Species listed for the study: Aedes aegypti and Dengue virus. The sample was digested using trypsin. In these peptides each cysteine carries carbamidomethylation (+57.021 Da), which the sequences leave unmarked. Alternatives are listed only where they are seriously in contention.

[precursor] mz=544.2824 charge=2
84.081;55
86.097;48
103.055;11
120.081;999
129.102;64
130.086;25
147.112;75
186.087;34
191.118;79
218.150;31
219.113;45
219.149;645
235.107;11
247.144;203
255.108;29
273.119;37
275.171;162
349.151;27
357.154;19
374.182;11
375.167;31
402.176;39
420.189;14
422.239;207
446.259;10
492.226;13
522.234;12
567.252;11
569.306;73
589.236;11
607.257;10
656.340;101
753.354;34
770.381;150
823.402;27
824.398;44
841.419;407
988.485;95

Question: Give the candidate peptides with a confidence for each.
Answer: VFANSFFGAK
Reliability: almost certain, 99%

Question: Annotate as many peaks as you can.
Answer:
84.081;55 immonium K-NH3
86.097;48 n/a
103.055;11 n/a
120.081;999 immonium F
129.102;64 y(1)-H2O
130.086;25 y(1)-NH3
147.112;75 y(1)
186.087;34 int. AN
191.118;79 int. FA-CO
218.150;31 y(2)
219.113;45 int. FA
219.149;645 a(2)
235.107;11 int. SF
247.144;203 b(2)
255.108;29 int. ANS-H2O
273.119;37 int. ANS
275.171;162 y(3)
349.151;27 int. NSF
357.154;19 n/a
374.182;11 n/a
375.167;31 n/a
402.176;39 n/a
420.189;14 int. FANS
422.239;207 y(4)
446.259;10 n/a
492.226;13 n/a
522.234;12 n/a
567.252;11 n/a
569.306;73 y(5)
589.236;11 n/a
607.257;10 n/a
656.340;101 y(6)
753.354;34 y(7)-NH3
770.381;150 y(7)
823.402;27 y(8)-H2O
824.398;44 y(8)-NH3
841.419;407 y(8)
988.485;95 y(9)

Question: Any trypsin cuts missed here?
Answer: The peptide contains none.

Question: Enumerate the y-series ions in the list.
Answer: y1, y2, y3, y4, y5, y6, y7, y8 and y9.

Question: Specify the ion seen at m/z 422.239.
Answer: m/z 422.239, ion y(4), the last 4 residues (FGAK), charge 1+.

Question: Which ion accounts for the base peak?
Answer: m/z 120.081: immonium F, the immonium ion of phenylalanine.